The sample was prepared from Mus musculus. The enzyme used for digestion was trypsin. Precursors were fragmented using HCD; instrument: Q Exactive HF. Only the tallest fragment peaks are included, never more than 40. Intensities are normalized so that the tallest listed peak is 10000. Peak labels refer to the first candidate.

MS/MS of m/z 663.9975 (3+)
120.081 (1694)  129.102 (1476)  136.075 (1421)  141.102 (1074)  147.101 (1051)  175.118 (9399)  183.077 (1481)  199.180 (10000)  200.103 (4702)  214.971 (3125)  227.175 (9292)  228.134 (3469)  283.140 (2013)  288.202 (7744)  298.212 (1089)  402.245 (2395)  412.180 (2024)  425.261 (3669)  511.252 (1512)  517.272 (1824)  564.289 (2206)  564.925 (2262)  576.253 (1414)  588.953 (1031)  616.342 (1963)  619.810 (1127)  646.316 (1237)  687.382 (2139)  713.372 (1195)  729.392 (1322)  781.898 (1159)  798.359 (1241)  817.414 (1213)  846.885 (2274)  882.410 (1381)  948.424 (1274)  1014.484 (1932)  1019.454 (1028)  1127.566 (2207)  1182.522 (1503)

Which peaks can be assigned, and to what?
199.18 (a2); 175.12 (y1); 227.18 (b2); 288.20 (y2); 425.26 (y3); 846.89 (y14²⁺); 564.93 (y14³⁺); 412.18 (int. PGQE); 283.14 (int. PGQ); 511.25 (int. PGQEV); 1182.52 (y9); 136.08 (immonium Y); 576.25 (y4); 882.41 (y15²⁺); 948.42 (y7); 798.36 (y13²⁺); 298.21 (b3); 1019.45 (y8)

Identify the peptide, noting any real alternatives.
LLAPGQEVYADEKC[+47.9847]HLR
Reliability: very likely, 90%